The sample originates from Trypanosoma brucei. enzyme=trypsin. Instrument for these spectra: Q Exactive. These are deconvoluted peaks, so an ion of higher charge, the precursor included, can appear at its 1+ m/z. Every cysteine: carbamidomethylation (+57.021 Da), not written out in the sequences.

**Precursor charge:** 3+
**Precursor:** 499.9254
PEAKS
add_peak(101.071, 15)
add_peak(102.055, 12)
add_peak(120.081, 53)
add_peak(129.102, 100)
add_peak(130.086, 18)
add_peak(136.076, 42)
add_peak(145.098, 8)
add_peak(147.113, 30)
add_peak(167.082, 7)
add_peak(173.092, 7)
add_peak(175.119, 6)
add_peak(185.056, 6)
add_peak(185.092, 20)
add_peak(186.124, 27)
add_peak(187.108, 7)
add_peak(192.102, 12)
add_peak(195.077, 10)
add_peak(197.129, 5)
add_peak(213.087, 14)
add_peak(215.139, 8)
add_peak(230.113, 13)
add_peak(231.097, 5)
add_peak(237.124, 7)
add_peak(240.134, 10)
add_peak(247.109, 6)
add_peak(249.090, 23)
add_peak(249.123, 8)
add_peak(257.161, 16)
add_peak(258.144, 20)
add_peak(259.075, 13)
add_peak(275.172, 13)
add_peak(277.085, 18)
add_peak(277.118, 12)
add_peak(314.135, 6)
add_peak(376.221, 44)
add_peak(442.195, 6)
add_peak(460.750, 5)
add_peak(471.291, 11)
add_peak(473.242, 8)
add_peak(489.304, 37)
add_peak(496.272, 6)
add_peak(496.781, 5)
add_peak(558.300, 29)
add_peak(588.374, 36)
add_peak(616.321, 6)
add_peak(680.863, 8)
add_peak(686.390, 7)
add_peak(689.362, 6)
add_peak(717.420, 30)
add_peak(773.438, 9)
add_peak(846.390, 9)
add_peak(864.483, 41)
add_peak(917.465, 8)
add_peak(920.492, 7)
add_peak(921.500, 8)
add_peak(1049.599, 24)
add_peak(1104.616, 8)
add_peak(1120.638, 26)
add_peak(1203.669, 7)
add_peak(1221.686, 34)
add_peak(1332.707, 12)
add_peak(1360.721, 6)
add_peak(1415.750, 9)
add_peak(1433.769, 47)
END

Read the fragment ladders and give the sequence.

Precursor at m/z 499.9254 and 3+, hence neutral mass 1496.754 Da.

From a start of water plus a proton (19.018), the y ions read from the C-terminal end:
y1 147.113: +128.095 = K
y2 275.172: +128.059 = Q
y3 376.221: +101.049 = T
y4 489.304: +113.083 = L/I
y5 588.374: +99.070 = V
y6 717.420: +129.046 = E
y7 864.483: +147.063 = F
y9 1049.599: +185.116 = tentatively G + K, order unknown
y10 1120.638: +71.039 = A
y11 1221.686: +101.048 = T
What remains between the final y ion and the whole peptide (MH+)? 276.08 = tentatively E + M(+15.99), order unknown

So far the sequence reads [276.08 Da]TA[185.116 Da]FEVLTQK, with masses in place of the unread parts. Mass does not tell L from I, so L stands for either.

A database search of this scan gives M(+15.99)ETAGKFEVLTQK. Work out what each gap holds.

The gap of 276.08 is M(+15.99)E, calculated 276.078.
The gap of 185.116 is GK, calculated 185.116.
Whole peptide: calculated 1496.754 Da, measured 1496.754.

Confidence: 99%
Matched peaks: 129.102 -> y1-H2O, 120.081 -> immonium F, 376.221 -> y3, 864.483 -> y7, 489.304 -> y4, 588.374 -> y5, 1221.686 -> y11, 717.420 -> y6, 147.113 -> y1, 186.124 -> int(GK), 1120.638 -> y10, 1049.599 -> y9, 249.090 -> a2, 258.144 -> y2-NH3, 277.085 -> b2, 130.086 -> y1-NH3, 257.161 -> y2-H2O, 101.071 -> immonium Q, 213.087 -> b2-CH4SO, 259.075 -> b2-H2O, 230.113 -> int(TQ), 275.172 -> y2, 102.055 -> immonium E, 277.118 -> int(FE), 1332.707 -> y12-H2O, 471.291 -> y4-H2O, 145.098 -> int(TA-CO), 249.123 -> int(FE-CO), 215.139 -> int(LT), 173.092 -> int(TA), 1203.669 -> y11-H2O, 314.135 -> b3-CH4SO, 442.195 -> b5-CH4SO, 231.097 -> int(ET), 197.129 -> int(LT-H2O)